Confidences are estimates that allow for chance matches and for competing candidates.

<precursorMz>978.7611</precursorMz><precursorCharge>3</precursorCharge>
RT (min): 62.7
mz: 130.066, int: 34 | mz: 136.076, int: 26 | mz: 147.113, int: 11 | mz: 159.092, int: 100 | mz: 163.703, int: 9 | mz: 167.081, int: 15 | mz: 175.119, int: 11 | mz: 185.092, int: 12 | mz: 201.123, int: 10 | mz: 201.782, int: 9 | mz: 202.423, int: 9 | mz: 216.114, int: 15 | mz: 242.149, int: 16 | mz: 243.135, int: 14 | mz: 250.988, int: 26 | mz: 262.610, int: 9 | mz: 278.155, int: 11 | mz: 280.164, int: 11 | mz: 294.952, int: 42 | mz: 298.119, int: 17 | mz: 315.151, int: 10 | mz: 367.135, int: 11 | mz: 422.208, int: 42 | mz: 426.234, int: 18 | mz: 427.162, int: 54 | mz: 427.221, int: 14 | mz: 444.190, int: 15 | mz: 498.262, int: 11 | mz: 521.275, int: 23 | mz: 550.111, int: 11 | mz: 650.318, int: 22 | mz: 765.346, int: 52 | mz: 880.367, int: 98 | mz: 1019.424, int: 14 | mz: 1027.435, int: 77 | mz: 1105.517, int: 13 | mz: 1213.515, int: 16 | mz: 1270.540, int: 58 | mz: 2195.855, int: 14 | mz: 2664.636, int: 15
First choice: QWEISDDYPSLQAMGWFN[Deamidated]N[Deamidated]EVGSMK
Reliability: 99%
Competing matches: nothing close
Modifications: deamidation on N18 and deamidation on N19; Elemental formula: C130H184N30O44S2; Monoisotopic mass: 2933.2524 Da; Intensity explained: 73%; Protein: Beta-crystallin A3 (CRYBA1, P05813); Protein positions: 138-162; Order not fixed by the main ion series: Q1-W2, I4-M14, G22-S23
Assigned peaks:
mz: 130.066, int: 34 "n/a" | mz: 136.076, int: 26 "immonium Y" | mz: 147.113, int: 11 "y1" | mz: 159.092, int: 100 "immonium W" | mz: 163.703, int: 9 "n/a" | mz: 167.081, int: 15 "internal PS-H2O" | mz: 175.119, int: 11 "n/a" | mz: 185.092, int: 12 "internal PS" | mz: 201.123, int: 10 "internal IS" | mz: 201.782, int: 9 "n/a" | mz: 202.423, int: 9 "n/a" | mz: 216.114, int: 15 "n/a" | mz: 242.149, int: 16 "internal LQ" | mz: 243.135, int: 14 "internal EI" | mz: 250.988, int: 26 "n/a" | mz: 262.610, int: 9 "n/a" | mz: 278.155, int: 11 "y2" | mz: 280.164, int: 11 "n/a" | mz: 294.952, int: 42 "n/a" | mz: 298.119, int: 17 "b2-NH3" | mz: 315.151, int: 10 "b2" | mz: 367.135, int: 11 "n/a" | mz: 422.208, int: 42 "y4" | mz: 426.234, int: 18 "internal PSLQ" | mz: 427.162, int: 54 "b3-NH3" | mz: 427.221, int: 14 "n/a" | mz: 444.190, int: 15 "b3" | mz: 498.262, int: 11 "n/a" | mz: 521.275, int: 23 "y5" | mz: 550.111, int: 11 "n/a" | mz: 650.318, int: 22 "y6" | mz: 765.346, int: 52 "y7" | mz: 880.367, int: 98 "y8" | mz: 1019.424, int: 14 "b8-H2O" | mz: 1027.435, int: 77 "y9" | mz: 1105.517, int: 13 "n/a" | mz: 1213.515, int: 16 "y10" | mz: 1270.540, int: 58 "y11" | mz: 2195.855, int: 14 "n/a" | mz: 2664.636, int: 15 "n/a"

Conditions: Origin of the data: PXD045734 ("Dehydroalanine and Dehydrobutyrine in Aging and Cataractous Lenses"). Sample origin: Homo sapiens. Sample details: material: lens fiber cells; extract: urea-insoluble fraction; lens region: inner nucleus. The peptides result from digestion with trypsin. Acquired on Q Exactive with HCD.